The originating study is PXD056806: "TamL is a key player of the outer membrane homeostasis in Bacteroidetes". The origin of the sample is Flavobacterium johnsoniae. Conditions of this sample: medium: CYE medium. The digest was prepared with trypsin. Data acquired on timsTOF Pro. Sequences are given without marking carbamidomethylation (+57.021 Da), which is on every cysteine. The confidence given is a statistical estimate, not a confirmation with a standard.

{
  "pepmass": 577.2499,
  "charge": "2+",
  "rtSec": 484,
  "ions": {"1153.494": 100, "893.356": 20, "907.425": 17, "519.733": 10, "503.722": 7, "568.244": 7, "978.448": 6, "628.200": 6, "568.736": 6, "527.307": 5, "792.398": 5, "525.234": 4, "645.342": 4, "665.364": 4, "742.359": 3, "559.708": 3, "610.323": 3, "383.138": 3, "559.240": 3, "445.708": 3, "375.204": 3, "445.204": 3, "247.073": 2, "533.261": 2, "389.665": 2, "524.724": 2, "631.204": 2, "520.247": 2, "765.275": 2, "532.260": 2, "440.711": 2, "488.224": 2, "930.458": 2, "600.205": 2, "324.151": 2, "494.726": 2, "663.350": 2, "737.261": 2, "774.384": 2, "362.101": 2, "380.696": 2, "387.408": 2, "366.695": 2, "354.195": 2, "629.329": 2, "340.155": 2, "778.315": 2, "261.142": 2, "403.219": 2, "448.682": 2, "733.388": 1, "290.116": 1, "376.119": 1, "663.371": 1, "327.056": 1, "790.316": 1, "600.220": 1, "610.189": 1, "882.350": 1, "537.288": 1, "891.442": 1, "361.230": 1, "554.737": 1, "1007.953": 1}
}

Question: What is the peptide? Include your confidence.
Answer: DMDEHHKLE
How sure: high

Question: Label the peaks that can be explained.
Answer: 247.07 -> b2, 261.14 -> y2, 362.10 -> b3, 376.12 -> int. MDE, 383.14 -> b6++, 403.22 -> int. HHK, 445.20 -> y7-H2O++, 445.71 -> y7-NH3++, 494.73 -> b8-H2O++, 503.72 -> b8++, 519.73 -> y8++, 532.26 -> int. EHHK, 568.24 -> precursor-H2O++, 568.74 -> precursor-NH3++, 600.21 -> a5, 610.19 -> b5-H2O, 628.20 -> b5, 645.34 -> y5-H2O, 663.35 -> y5, 737.26 -> a6, 765.28 -> b6, 774.38 -> y6-H2O, 792.40 -> y6, 893.36 -> b7, 907.43 -> y7, 1153.49 -> precursor

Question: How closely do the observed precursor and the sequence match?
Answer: Theory gives m/z 577.2508; the error is then -1.5 ppm.

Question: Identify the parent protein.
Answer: Multidrug efflux pump Tap (SAMN05444388_111112, A0A1M5TFB4), residues 419 to 427.

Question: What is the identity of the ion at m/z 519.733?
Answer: m/z 519.733 corresponds to y8++, i.e. the last 8 residues (MDEHHKLE), charge 2+.

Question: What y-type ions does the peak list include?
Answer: y2, y5, y6, y7 and y8.